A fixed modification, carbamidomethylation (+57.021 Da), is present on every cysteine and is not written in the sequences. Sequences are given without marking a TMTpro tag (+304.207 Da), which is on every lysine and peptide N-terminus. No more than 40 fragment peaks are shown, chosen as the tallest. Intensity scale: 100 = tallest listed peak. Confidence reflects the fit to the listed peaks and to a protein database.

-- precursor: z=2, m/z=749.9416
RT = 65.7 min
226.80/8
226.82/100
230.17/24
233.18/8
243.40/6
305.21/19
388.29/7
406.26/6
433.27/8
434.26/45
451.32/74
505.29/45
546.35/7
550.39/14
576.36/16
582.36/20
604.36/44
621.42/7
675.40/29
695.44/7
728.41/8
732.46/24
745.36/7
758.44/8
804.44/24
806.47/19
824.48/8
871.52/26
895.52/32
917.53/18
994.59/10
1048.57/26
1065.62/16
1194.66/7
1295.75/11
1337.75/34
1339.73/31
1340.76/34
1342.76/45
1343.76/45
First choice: EAVAT[+27.9949]IMK (highly likely)
Modified residues: formylation on T5
Calculated monoisotopic mass: 1497.8722 Da
Explained intensity: 49%
Cleavages seen: 7 of 7
Source protein: Large ribosomal subunit protein bL17 (rplQ, Q6MJ37)
Location: 75-82
Protein's organism: Bdellovibrio bacteriovorus
Residues whose order the peaks leave open: none
Marked peaks:
226.80/8 (unassigned)
226.82/100 (unassigned)
230.17/24 (unassigned)
233.18/8 (unassigned)
243.40/6 (unassigned)
305.21/19 (tag ion)
388.29/7 (unassigned)
406.26/6 (a1)
433.27/8 (unassigned)
434.26/45 (b1)
451.32/74 (y1)
505.29/45 (b2)
546.35/7 (unassigned)
550.39/14 (unassigned)
576.36/16 (a3)
582.36/20 (y2)
604.36/44 (b3)
621.42/7 (unassigned)
675.40/29 (b4)
695.44/7 (y3)
728.41/8 (unassigned)
732.46/24 (unassigned)
745.36/7 (unassigned)
758.44/8 (unassigned)
804.44/24 (b5)
806.47/19 (y4-H2O)
824.48/8 (y4)
871.52/26 (unassigned)
895.52/32 (y5)
917.53/18 (b6)
994.59/10 (y6)
1048.57/26 (b7)
1065.62/16 (y7)
1194.66/7 (unassigned)
1295.75/11 (unassigned)
1337.75/34 (unassigned)
1339.73/31 (unassigned)
1340.76/34 (unassigned)
1342.76/45 (unassigned)
1343.76/45 (unassigned)

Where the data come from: Digestion: trypsin. The data come from Orbitrap Fusion Lumos.